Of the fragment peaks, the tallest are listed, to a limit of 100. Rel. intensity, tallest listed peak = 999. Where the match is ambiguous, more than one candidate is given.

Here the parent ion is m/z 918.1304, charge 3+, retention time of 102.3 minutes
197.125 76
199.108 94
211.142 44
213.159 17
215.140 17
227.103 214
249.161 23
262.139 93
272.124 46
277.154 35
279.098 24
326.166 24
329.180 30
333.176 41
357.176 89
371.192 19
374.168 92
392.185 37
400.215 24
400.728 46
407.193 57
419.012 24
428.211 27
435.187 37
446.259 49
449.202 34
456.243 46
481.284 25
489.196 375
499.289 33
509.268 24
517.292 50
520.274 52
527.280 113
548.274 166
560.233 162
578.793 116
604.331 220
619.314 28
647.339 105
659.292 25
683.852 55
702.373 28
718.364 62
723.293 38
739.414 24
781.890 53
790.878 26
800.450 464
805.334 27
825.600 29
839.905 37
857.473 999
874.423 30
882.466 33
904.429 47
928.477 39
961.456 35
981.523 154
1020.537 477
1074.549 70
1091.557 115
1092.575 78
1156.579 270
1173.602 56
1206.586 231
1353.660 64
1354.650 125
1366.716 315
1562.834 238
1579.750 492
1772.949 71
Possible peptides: {"GVDYLVAN(deam)AGIVPEFDAYGPVSALADK": "95%"}
Bonds covered: 20 of 26
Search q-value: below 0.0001
Source protein: Short chain dehydrogenase (SMACR_01191, A0A8S8ZXZ9)
Taxon: Sordaria macrospora
Order taken from the database: G1-D3, N8-A9, P13-E14, P20-V21, D26-K27
Fragment matches:
  199.108 internal PE-CO
  213.159 internal LV
  227.103 internal PE
  249.161 internal YL-CO
  262.139 y2
  272.124 b3
  277.154 internal YL
  279.098 internal DY
  333.176 y3
  357.176 internal VAN(deam)A
  371.192 internal ALAD
  374.168 internal PEF
  400.728 y8^2
  407.193 a4
  435.187 b4
  446.259 y4
  489.196 internal PEFD
  499.289 y5-H2O
  517.292 y5
  520.274 a5
  548.274 b5
  560.233 internal PEFDA
  604.331 y6
  647.339 b6
  718.364 b7
  723.293 internal PEFDAY
  800.450 y8
  839.905 y16^2
  857.473 y9
  904.429 b9
  961.456 b10
  1020.537 y10
  1074.549 b11
  1091.557 y11
  1156.579 b12-NH3
  1173.602 b12
  1206.586 y12
  1353.660 y13
  1579.750 y15

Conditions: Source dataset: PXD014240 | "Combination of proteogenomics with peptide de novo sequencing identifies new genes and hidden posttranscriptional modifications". The analysed material came from Sordaria macrospora. Recorded for this sample: strain: R19027 (wild type); genotype: wild type; genome: PRJNA391581; material: mycelium; time: 7 days; medium: BMM liquid medium; method: trypsin digestion, pH 8. The peptides come from proteins digested with trypsin.